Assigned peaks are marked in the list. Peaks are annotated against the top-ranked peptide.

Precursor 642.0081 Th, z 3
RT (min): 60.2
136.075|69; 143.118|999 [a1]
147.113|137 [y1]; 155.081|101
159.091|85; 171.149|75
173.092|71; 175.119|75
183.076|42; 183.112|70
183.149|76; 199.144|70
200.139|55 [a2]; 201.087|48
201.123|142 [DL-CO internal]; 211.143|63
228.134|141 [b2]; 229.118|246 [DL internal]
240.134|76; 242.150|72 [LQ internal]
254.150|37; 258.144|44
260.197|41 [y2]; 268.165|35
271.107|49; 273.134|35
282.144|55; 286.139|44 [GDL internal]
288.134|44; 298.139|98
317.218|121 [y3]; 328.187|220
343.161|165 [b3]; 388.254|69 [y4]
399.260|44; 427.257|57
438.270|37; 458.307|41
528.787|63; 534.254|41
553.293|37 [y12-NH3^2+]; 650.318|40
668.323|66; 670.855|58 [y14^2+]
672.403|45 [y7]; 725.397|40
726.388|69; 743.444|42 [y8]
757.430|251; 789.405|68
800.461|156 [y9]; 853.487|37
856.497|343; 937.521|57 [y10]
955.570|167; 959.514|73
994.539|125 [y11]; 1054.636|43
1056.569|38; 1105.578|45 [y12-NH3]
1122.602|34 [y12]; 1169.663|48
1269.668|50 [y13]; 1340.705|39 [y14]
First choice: [Carbamidomethyl]-IGDLQAFQGHGAGNLAGLK, more likely than not, 70%; something unlisted, less likely, 30%
Measured neutral mass: 1923.002 Da

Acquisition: organism=Homo sapiens. The study examines how stable lentiviral overexpression of HDAC5 changes the proteome of four urothelial carcinoma cell lines (RT112, VM-Cub-1, SW1710, UM-UC-3), each compared with its vector-only control. A benign immortalized urothelial cell line (HBLAK) with vector only was included as a non-cancerous reference. Sample conditions: strain: HBLAK; material: cultured cells; genotype: empty vector control; health: benign urothelial; medium: CnT-Prime epithelial culture medium. The proteins had been digested by trypsin. Instrument used: Q Exactive. Fragmentation used: HCD.